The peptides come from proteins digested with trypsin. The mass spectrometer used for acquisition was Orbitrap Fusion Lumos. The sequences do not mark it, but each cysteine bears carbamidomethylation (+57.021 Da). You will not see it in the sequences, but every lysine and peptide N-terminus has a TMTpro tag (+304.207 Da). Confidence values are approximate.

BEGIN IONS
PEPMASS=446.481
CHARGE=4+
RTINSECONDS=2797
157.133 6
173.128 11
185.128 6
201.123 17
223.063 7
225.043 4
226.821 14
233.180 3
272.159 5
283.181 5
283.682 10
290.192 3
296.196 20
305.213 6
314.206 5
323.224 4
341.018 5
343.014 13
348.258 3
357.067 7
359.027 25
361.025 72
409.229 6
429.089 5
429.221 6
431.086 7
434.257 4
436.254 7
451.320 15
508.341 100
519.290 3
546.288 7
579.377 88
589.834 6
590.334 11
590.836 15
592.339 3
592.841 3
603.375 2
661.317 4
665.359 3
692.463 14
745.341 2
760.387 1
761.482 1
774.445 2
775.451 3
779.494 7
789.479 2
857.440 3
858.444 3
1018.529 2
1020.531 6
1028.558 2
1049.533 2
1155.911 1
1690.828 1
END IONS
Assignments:
305.213 whole tag
409.229 y3
429.221 y7^2+
436.254 b1
519.290 b2-18
546.288 y4
661.317 y5
665.359 b3
760.387 y6
857.440 y7
Rank 1: MTQFNPVDHPHR
Certainty: probable, 90%
PTMs: only the fixed ones | Elemental formula: C72[13C]7H120N22[15N]2O21S | Matched intensity: 8% | Backbone bonds with an ion: 7 of 11